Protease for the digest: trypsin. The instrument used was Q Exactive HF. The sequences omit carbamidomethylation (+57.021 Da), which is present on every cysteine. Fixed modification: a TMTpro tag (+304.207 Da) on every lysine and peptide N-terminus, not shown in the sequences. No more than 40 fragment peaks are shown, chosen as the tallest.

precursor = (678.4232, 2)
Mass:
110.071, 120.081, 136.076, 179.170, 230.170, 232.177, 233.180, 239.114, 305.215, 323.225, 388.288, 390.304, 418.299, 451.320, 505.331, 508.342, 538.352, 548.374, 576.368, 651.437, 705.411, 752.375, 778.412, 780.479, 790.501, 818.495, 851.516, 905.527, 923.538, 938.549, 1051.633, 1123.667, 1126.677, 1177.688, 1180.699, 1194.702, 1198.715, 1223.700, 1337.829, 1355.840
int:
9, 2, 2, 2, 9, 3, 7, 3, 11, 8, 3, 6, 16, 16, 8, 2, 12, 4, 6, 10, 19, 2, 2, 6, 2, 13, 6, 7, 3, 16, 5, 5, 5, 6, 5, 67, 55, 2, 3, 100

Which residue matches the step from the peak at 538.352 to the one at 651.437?
Difference 113.085, in line with leucine or isoleucine (L/I) (residue mass 113.084).

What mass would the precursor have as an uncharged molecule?
Take the m/z, subtract 1.00728, multiply what remains by 2, and you get 1354.832 Da.

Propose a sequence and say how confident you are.
LSAELSK (firm)

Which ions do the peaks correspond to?
305.215  intact tag
390.304  a1
418.299  b1
451.320  y1
505.331  b2
538.352  y2
548.374  a3
576.368  b3
651.437  y3
705.411  b4
780.479  y4
790.501  a5
818.495  b5
851.516  y5
905.527  b6
938.549  y6
1355.840  prec